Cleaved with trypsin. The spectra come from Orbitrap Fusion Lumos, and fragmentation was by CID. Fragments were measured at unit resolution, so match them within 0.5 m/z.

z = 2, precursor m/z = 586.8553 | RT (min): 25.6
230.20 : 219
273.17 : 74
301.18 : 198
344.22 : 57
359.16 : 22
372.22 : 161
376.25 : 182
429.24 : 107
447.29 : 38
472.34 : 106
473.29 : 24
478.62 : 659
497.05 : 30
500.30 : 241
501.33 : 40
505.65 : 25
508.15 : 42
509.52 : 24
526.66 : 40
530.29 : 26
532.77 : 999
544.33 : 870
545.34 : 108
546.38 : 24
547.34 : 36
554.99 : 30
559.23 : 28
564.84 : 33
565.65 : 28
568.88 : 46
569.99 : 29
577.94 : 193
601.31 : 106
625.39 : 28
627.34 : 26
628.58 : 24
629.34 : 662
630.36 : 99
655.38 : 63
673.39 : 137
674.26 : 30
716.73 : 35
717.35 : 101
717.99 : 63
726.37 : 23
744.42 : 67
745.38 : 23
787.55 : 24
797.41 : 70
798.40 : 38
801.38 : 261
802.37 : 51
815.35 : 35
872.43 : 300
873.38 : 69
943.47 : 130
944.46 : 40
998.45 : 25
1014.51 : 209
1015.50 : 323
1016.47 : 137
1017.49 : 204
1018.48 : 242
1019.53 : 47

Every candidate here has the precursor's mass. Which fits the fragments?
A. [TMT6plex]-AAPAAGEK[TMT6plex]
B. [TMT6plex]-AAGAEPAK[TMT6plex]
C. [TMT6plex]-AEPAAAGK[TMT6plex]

Candidate B.

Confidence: 0.99
Peak labels: y_3 = 544.33 | b_5 = 629.34 | y_7 = 872.43 | y_6 = 801.38 | b_4 = 500.30 | b_1 = 301.18 | prec-H2O²⁺ = 577.94 | y_1 = 376.25 | b_2 = 372.22 | y_4 = 673.39 | y_3 isotope = 545.34 | b_3 = 429.24 | a_5 = 601.31 | b_5 isotope = 630.36 | a_1 = 273.17 | b_7 = 797.41 | y_7 isotope = 873.38 | y_5 = 744.42 | y_4-H2O = 655.38 | a_2 = 344.22 | y_6 isotope = 802.37 | b_4 isotope = 501.33 | b_7 isotope = 798.40 | y_2 = 447.29 | y_4 isotope = 674.26 | y_5 isotope = 745.38 | y_1-NH3 = 359.16